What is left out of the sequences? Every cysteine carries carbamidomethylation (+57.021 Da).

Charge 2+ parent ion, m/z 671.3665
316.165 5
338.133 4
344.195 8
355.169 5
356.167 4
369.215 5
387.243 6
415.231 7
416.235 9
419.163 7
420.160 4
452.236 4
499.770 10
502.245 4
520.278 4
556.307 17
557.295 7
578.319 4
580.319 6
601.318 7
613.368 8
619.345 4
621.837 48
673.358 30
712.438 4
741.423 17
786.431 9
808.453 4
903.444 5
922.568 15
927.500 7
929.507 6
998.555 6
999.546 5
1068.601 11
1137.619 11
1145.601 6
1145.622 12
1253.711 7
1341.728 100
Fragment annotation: 556.31 is y6, 741.42 is y8, 927.50 is y9, 998.56 is y10, 499.77 is y10++, 1145.60 is y11, 621.84 is y12++, 344.20 is b3, 415.23 is b4, 601.32 is b5, 786.43 is b7, 1068.60 is b10, 1341.73 is p, 316.17 is PFA internal, 502.25 is PFAW internal
Possible sequences: {"VPFAWGKPGKPAS": "firm"}
Backbone bonds with an ion: 7 of 12; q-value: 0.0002; Precursor neutral mass: 1340.718 Da; Residues the ladder does not order: G6-K7, P8-K10, P11-S13

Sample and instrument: The material is from Caulobacter vibrioides NA1000. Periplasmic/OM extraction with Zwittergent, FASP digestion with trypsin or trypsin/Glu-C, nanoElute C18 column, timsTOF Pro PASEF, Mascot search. The proteins underwent trypsin digestion. The spectra were recorded on timsTOF Pro.